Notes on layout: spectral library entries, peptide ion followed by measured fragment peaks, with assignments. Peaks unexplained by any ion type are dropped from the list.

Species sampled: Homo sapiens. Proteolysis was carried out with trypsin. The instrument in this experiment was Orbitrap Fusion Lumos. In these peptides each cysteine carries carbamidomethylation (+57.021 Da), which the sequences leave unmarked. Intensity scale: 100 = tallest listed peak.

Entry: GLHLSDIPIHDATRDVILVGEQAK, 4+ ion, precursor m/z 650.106
102.055	7	imm E
110.071	39	imm H
129.102	13	y_1-H2O
143.118	14	a_2
147.113	19	y_1
218.150	11	y_2
223.155	9	int. LH-CO
251.150	18	int. LH
253.091	7	int. HD
290.162	24	b_3-H2O
308.172	66	b_3
316.149	19	int. LSD
346.209	8	y_3
417.229	6	b_8^2
421.255	16	b_4
453.211	7	int. HLSD
532.272	31	y_5
551.297	63	y_15^3
607.580	49	y_22^4
607.831	67	y_22^4 iso1
618.670	9	b_17^3
621.342	51	y_17^3
623.316	48	b_6
631.340	20	y_6
656.365	20	b_18^3
659.037	42	y_18^3
700.401	27	y_13^2
726.392	15	y_20^3
736.402	40	b_7
744.425	19	y_7
757.913	59	y_14^2
764.084	19	y_21^3
826.442	100	y_15^2
870.958	16	b_16^2
882.981	27	y_16^2
927.497	25	b_17^2
931.510	74	y_17^2
946.535	16	b_9
984.039	16	b_18^2
1045.567	8	y_19^2
1089.083	8	y_20^2
Certainty: confident

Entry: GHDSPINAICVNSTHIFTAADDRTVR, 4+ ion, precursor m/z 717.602
110.071	12	imm H
133.043	13	imm C(cam)
167.093	22	a_2
175.118	15	y_1
195.088	50	b_2
201.123	9	int. TV
266.171	9	y_4^2
310.115	29	b_3
323.685	60	y_5^2
325.186	12	int. PIN
361.166	13	b_7^2
396.223	9	int. PINA
396.686	27	b_8^2
397.145	27	b_4
531.335	11	y_4
576.292	17	y_10^2
607.282	10	b_6
632.834	18	y_11^2
646.361	12	y_5
654.985	11	y_17^3
655.652	9	b_18^3
692.680	10	y_18^3
701.361	23	y_12^2
721.326	17	b_7
751.887	13	y_13^2
792.360	39	b_8
795.411	20	y_14^2
843.411	12	y_15-H2O^2
843.916	13	y_15-NH3^2
852.427	55	y_15^2
901.961	39	y_16^2
905.448	14	b_9
973.468	16	y_17-NH3^2
981.975	100	y_17^2
1038.518	31	y_18^2
1074.040	23	y_19^2
1131.051	26	y_20^2
Certainty: confident